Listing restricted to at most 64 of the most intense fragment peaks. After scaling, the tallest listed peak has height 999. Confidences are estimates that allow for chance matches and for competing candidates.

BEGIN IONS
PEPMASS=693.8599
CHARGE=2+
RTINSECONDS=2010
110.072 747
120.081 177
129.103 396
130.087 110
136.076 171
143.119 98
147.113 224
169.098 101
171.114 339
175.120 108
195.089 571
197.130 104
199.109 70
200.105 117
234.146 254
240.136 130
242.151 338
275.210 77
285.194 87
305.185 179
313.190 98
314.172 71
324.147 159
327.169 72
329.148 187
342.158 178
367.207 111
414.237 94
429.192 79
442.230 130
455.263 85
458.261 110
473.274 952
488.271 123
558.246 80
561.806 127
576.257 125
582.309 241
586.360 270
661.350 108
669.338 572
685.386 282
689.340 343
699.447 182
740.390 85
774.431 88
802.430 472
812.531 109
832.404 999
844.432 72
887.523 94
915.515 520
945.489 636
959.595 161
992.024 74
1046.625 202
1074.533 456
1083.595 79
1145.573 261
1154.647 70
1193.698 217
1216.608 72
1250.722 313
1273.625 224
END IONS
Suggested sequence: IGAAELYSPYFR - 99%
Molecular formula: C66H95N15O18; Calculated monoisotopic mass: 1385.6980 Da; Precursor error: +5.3 ppm; Bonds covered: 9 of 11; From protein: Uncharacterized protein (C3Y92_06175, A0A4P6HIG4); Observed mass: 1385.705 Da; Order not fixed by the main ion series: P9-F11
Identified fragments:
- imm F, 120.081
- imm Y, 136.076
- a2, 143.119
- b2, 171.114
- y1, 175.120
- int(GAA), 200.105
- b3, 242.151
- a4, 285.194
- b4, 313.190
- int(AEL), 314.172
- int(GAAE), 329.148
- a5, 414.237
- b5, 442.230
- y4, 582.309
- y5, 669.338
- y6, 832.404
- y7, 945.489
- y8, 1074.533
- y9, 1145.573
- y10, 1216.608
- y11, 1273.625
Likely also present: HGFSFIILPAASK, 2+, precursor 694.39. Ions: y1 147.113, b2 195.089, y2 234.146, y3 305.185, b3 342.158, b4 429.192, y5 473.274, b5 576.257, y6 586.360, y7 699.447, b7 802.430, y8 812.531, b8 915.515, y9 959.595, y10 1046.625, b11 1154.647, y11 1193.698, y12 1250.722

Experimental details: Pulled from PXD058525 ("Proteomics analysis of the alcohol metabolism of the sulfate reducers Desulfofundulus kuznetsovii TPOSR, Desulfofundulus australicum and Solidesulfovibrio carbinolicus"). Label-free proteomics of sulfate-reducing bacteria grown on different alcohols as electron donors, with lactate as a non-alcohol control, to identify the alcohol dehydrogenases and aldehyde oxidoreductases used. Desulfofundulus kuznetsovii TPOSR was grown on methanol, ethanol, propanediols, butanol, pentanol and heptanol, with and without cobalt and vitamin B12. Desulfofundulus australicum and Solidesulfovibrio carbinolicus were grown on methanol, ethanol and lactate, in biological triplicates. Sample details: material: cells; genotype: wild type; treatment: electron donor: methanol; dose: 20 mM; medium: sulfate basal medium with cobalt and vitamin B12; time: mid-exponential phase. Proteins were cut into peptides with trypsin. Fragmentation by HCD; spectra measured on Orbitrap Exploris 480.